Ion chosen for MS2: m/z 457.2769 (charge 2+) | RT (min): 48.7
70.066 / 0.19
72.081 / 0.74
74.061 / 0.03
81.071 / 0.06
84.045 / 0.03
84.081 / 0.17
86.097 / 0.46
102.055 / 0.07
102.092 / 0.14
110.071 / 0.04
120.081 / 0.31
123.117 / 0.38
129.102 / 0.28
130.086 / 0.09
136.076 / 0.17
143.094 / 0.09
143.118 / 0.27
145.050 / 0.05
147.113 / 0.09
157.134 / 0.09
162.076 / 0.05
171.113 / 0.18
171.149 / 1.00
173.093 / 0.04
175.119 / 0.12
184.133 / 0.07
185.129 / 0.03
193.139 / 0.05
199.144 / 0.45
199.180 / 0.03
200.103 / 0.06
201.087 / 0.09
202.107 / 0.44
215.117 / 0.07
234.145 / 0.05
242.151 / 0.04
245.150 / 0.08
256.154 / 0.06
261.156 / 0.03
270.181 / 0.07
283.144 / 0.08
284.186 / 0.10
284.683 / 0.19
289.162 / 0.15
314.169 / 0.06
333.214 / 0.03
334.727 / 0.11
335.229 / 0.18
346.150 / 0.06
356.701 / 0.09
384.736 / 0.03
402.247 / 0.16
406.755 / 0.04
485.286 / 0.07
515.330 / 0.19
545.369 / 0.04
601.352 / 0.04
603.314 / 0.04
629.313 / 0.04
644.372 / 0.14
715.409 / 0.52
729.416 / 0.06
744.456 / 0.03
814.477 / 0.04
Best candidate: VVAELLGGR
Probability correct: 0.99
Competing matches: none
Modifications: none
Molecular formula: C40H72N12O12
Precursor mass error: -0.0 ppm
Measured neutral mass: 912.539 Da
Stretches of unproven order: none
Peaks accounted for: 175.119: y1; 289.162: y3; 402.247: y4; 515.330: y5; 644.372: y6; 715.409: y7; 814.477: y8; 199.144: b2; 270.181: b3; 215.117: y2-NH3; 171.149: a2; 143.118: internal-VA-CO; 171.113: internal-VA; 173.093: internal-AE-CO; 201.087: internal-AE; 314.169: internal-AEL; 72.081: immonium V; 84.045: immonium E-H2O; 86.097: immonium L/I; 102.055: immonium E

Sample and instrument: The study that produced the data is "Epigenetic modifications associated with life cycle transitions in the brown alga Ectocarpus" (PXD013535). Sample origin: Ectocarpus siliculosus. Recorded for this sample: strain: Ec32; material: histones from isolated nuclei; extract: acid-extracted histones, SDS-PAGE gel band, protease digest. The peptides result from digestion with trypsin. Fragmentation by HCD; spectra measured on Q Exactive HF-X.